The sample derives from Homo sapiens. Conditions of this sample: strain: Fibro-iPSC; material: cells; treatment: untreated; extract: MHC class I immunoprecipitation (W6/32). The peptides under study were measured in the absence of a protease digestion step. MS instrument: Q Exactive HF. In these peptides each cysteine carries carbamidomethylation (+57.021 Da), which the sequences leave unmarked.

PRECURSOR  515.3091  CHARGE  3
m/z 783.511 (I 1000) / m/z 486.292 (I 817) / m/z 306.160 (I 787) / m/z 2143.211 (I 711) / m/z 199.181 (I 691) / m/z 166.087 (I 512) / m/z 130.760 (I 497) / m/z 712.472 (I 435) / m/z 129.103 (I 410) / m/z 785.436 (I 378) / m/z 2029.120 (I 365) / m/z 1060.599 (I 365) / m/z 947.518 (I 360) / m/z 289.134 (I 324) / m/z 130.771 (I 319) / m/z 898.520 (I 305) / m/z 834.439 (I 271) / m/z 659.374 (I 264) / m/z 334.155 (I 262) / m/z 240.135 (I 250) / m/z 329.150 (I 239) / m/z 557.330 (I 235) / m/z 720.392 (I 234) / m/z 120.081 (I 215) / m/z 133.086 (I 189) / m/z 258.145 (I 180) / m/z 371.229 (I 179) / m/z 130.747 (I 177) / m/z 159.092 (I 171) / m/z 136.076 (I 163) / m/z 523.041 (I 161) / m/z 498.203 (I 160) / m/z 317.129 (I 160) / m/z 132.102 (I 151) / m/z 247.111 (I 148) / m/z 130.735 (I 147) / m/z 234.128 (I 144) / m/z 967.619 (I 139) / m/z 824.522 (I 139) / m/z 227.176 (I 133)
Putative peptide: LIEKLLNYAPLEK
Estimated confidence: confident, 99%
Precursor mass error: +2.2 ppm | Explained intensity: 35% | Bonds covered: 7 of 12 | Source protein: DNA-directed RNA polymerases I, II, and III subunit RPABC5 (POLR2L, P62875) | Measured neutral mass: 1542.905 Da | Stretches of unproven order: E3-K4, P10-K13
Identified fragments: 129.103 -> y_1-H2O, 136.076 -> imm. Y, 199.181 -> a_2, 227.176 -> b_2, 258.145 -> y_2-H2O, 371.229 -> y_3-H2O, 486.292 -> y_4, 557.330 -> y_5, 659.374 -> y_11^2, 720.392 -> y_6, 824.522 -> b_7, 834.439 -> y_7, 947.518 -> y_8, 1060.599 -> y_9